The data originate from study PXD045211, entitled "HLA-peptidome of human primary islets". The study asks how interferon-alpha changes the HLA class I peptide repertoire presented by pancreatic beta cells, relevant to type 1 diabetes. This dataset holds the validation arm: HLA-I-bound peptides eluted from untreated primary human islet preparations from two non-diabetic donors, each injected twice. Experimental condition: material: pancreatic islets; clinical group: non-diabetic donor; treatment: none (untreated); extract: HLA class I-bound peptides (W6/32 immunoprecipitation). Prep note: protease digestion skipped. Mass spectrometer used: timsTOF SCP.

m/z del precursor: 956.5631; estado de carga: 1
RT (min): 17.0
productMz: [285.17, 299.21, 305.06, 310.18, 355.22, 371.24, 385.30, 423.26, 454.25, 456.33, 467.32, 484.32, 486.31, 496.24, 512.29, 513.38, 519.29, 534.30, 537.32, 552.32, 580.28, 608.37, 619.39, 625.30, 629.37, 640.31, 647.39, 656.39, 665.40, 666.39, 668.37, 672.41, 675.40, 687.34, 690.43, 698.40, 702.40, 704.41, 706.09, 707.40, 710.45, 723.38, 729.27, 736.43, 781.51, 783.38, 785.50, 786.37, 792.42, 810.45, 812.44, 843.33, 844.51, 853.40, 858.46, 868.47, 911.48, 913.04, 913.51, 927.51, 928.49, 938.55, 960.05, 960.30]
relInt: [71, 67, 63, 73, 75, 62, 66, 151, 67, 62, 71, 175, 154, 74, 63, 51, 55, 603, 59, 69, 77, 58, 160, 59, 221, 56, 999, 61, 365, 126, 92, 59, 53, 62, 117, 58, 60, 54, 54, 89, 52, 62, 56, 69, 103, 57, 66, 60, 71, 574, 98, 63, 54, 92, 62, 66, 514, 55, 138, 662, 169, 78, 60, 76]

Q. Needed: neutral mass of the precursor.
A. 955.556 Da, which is the difference m/z − 1.00728 multiplied by 1.

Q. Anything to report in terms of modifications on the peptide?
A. The answer is no.

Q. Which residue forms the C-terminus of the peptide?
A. Lysine (K).

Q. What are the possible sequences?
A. YKGGKIYK, high

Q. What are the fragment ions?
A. 299.21: int GKI, 310.18: y2, 371.24: int KGGK, 423.26: y3, 534.30: b5, 608.37: y5, 619.39: a6, 629.37: b6-H2O, 647.39: b6, 665.40: y6, 666.39: y6 iso1, 810.45: b7, 938.55: prec-H2O

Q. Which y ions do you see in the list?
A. y2, y3, y5 and y6.

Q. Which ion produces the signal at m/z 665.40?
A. mz=665.40; ion=y6; description=the last 6 residues (GGKIYK), charge 1+